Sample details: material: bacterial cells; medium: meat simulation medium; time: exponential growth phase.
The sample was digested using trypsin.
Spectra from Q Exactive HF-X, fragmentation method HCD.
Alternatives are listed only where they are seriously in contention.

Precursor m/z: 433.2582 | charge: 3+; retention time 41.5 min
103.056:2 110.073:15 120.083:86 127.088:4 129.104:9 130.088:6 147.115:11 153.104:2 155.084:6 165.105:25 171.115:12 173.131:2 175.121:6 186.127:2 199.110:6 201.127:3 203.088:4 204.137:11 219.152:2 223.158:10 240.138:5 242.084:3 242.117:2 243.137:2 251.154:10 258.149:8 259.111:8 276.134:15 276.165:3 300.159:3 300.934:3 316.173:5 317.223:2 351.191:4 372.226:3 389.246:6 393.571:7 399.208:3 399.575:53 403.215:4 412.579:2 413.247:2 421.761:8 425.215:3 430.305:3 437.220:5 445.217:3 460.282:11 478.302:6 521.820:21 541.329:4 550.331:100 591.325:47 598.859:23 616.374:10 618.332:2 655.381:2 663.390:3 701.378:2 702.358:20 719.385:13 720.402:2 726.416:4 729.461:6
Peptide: TPGSIVAIRPMR (very strong)
Mods: none
Chemical formula: C56H100N18O15S
Precursor mass error: +14.7 ppm
Bond coverage: 8 of 11
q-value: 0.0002
Protein: Cell shape-determining protein MreB (mbl, A0A1D2JY36)
Protein positions: 54-65
Precursor neutral mass: 1296.753 Da
Explained peaks: 171.12 (a2); 175.12 (y1); 199.11 (b2); 240.14 (GSI-H2O internal); 242.12 (PGS internal); 258.15 (GSI internal); 372.23 (y6^2); 399.58 (y11^3); 403.22 (y3); 413.25 (y7-NH3^2); 421.76 (y7^2); 478.30 (y8^2); 521.82 (y9^2); 541.33 (y10-H2O^2); 550.33 (y10^2); 598.86 (y11^2); 655.38 (y5-NH3); 726.42 (y6-NH3)
Likely also present: HLADLLGK, 2+, precursor 433.76. Ions: 147.12 (y1); 204.14 (y2); 251.15 (b2); 317.22 (y3); 430.31 (y4); 437.22 (b4); 616.37 (y6); 663.39 (b6); 729.46 (y7)